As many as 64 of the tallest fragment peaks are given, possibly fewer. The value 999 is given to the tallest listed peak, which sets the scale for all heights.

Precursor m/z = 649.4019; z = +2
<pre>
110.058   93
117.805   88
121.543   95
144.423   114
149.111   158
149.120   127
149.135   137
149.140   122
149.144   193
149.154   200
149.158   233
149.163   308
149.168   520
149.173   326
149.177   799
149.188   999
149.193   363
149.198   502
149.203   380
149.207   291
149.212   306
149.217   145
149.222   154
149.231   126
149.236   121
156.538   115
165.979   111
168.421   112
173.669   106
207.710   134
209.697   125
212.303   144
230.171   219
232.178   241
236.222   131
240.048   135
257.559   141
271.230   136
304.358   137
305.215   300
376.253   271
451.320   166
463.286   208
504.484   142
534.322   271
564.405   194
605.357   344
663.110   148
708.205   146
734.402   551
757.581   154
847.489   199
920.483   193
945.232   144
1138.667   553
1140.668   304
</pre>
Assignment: [TMTpro]-ASAAELK[TMTpro] [good]
PTMs: a TMTpro tag on the N-terminus and a TMTpro tag on K7; Mass error: -0.5 ppm; Bonds covered: 6 of 6; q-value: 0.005; Observed mass: 1296.789 Da; Order not fixed by the main ion series: none
Peak assignments:
<pre>
110.058   93 (none)
117.805   88 (none)
121.543   95 (none)
144.423   114 (none)
149.111   158 (none)
149.120   127 (none)
149.135   137 (none)
149.140   122 (none)
149.144   193 (none)
149.154   200 (none)
149.158   233 (none)
149.163   308 (none)
149.168   520 (none)
149.173   326 (none)
149.177   799 (none)
149.188   999 (none)
149.193   363 (none)
149.198   502 (none)
149.203   380 (none)
149.207   291 (none)
149.212   306 (none)
149.217   145 (none)
149.222   154 (none)
149.231   126 (none)
149.236   121 (none)
156.538   115 (none)
165.979   111 (none)
168.421   112 (none)
173.669   106 (none)
207.710   134 (none)
209.697   125 (none)
212.303   144 (none)
230.171   219 (none)
232.178   241 (none)
236.222   131 (none)
240.048   135 (none)
257.559   141 (none)
271.230   136 (none)
304.358   137 (none)
305.215   300 (intact tag)
376.253   271 (b1)
451.320   166 (y1)
463.286   208 (b2)
504.484   142 (none)
534.322   271 (b3)
564.405   194 (y2)
605.357   344 (b4)
663.110   148 (none)
708.205   146 (none)
734.402   551 (b5)
757.581   154 (none)
847.489   199 (b6)
920.483   193 (none)
945.232   144 (none)
1138.667   553 (none)
1140.668   304 (none)
</pre>

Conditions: Organism: Mus musculus. Sample conditions: strain: Ts65Dn x B6C3F1 offspring; material: cerebral cortex synaptic fraction; extract: Triton-insoluble synaptic fraction. Proteins were digested with trypsin. Spectra were acquired on Orbitrap Fusion.